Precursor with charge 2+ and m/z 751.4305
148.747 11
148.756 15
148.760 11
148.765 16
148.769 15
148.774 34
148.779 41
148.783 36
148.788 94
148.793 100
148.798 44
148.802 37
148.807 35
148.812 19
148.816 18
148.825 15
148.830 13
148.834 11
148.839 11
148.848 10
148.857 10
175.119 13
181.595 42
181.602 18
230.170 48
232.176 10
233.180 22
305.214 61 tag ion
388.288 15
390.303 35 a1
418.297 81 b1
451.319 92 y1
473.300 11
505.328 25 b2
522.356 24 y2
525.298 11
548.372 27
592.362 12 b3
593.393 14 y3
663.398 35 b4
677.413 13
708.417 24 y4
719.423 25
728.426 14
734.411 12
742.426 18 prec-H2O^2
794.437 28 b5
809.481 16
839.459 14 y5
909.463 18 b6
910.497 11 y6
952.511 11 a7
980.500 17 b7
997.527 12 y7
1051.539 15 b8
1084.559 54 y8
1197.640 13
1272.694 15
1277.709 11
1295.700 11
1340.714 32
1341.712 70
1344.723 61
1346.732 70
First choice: (+304.21)-LSSAMS(+27.99)AAK(+304.21) (90%)
Mods: a TMTpro tag on the N-terminus, formylation on S6 and a TMTpro tag on K9
Theoretical neutral mass: 1500.8467 Da
Error: -0.2 ppm
Bond coverage: 8 of 8
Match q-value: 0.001
From protein: Malate dehydrogenase, cytoplasmic (Mdh1, P14152)
Taxon: Mus musculus
Measured neutral mass: 1500.846 Da
Order taken from the database: none

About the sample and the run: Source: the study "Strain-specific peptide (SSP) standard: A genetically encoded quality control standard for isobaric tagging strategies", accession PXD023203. Biological source: Mus musculus. Sample conditions: material: liver; mixed channels: liver from 8 mouse strains (129S1/SvImJ, A/J, C57BL/6J, CAST/EiJ, NOD/ShiLtJ, NZO/HlLtJ, PWK/PhJ, WSB/EiJ). Protein digestion was performed with trypsin. The instrument in this experiment was Orbitrap Eclipse; ions were fragmented by HCD.